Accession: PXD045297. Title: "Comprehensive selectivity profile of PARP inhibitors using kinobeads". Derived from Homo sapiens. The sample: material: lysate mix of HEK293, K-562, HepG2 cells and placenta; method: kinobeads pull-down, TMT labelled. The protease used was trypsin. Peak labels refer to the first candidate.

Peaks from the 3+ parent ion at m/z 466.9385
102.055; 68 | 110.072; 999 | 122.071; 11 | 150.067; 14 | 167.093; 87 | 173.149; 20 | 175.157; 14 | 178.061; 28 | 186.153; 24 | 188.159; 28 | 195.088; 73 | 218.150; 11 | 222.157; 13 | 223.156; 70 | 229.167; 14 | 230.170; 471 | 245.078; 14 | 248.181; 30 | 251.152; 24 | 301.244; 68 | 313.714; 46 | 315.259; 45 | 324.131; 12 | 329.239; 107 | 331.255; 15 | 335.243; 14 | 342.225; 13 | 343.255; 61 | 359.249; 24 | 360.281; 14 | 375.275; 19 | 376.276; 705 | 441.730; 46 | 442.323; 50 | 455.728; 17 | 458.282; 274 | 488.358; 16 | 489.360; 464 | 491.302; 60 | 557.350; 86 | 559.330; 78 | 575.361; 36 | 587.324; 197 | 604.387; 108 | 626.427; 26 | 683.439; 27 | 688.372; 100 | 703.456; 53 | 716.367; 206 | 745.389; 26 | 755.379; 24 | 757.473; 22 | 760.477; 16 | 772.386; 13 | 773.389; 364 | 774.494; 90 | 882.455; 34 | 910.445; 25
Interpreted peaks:
y1: 376.276
y2: 489.360
y3(2+): 313.714
y4: 683.439
y4(2+): 342.225
b1: 343.255
b2: 458.282
b3: 587.324
b4: 716.367
b5: 773.389
b6: 910.445
b6(2+): 455.728
y1-NH3: 359.249
b5-H2O: 755.379
a1: 315.259
a3: 559.330
a4: 688.372
a5: 745.389
a6: 882.455
internal-GH-CO: 167.093
internal-GH: 195.088
internal-HI-CO: 223.156
internal-DE: 245.078
internal-HI: 251.152
internal-EGH: 324.131
Imm-E: 102.055
Imm-H: 110.072
cleaved tag: 230.170
Candidates:
1) (tmt)-LDEEGHIK(tmt) - 0.99
Modifications: a TMT 6/10/11-plex tag on the N-terminus and a TMT 6/10/11-plex tag on K8 | Share of listed intensity explained: 81% | Bonds covered: 7 of 7 | Order taken from the database: none